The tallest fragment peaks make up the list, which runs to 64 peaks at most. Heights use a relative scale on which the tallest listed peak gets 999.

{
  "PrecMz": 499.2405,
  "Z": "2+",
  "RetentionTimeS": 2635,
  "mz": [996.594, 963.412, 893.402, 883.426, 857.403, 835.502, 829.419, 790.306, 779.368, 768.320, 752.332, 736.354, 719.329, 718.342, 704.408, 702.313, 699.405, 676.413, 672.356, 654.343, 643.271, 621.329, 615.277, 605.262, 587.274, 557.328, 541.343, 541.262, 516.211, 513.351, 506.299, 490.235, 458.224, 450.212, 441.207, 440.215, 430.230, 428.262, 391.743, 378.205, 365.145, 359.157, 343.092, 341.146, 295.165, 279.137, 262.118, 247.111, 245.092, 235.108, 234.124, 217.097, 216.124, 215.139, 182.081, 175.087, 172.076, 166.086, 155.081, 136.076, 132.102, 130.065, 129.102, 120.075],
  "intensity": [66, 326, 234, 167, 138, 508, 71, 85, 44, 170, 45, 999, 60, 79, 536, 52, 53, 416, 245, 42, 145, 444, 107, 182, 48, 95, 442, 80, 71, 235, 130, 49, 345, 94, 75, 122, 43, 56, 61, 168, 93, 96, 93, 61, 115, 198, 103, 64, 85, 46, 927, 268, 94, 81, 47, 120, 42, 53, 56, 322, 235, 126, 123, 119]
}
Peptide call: NFDDKVM[Oxidation]L
Posterior probability: 0.99
Elemental formula: C43H68N10O15S
Calculated mass: 996.4586 Da
Mass error: +7.8 ppm
Bonds covered: 7 of 7
Source protein: Centromere protein C (CENPC, Q03188)
Species: Homo sapiens
Measured neutral mass: 996.466 Da
Fragment annotation: 132.102 = y1+, 215.139 = y2-CH4SO+, 234.124 = a2+, 245.092 = b2-NH3+, 262.118 = b2+, 279.137 = y2+, 359.157 = DDK internal, 378.205 = y3+, 458.224 = DDKV internal, 490.235 = p-H2O++, 506.299 = y4+, 557.328 = y5-CH4SO+, 621.329 = y5+, 672.356 = y6-CH4SO+, 702.313 = b6-NH3+, 718.342 = y6-H2O+, 719.329 = b6+, 736.354 = y6+, 883.426 = y7+

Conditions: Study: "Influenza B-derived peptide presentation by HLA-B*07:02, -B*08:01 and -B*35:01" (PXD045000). The biological material was derived from Homo sapiens. Sample details: strain: C1R.B*35:01; material: B-lymphoblastoid cells; genotype: transfected with HLA-B*35:01; treatment: uninfected; extract: HLA class I peptides immunopurified with W6/32 antibody; fraction: pool 1. Digestion protocol: none (no protease). Instrument = Q Exactive.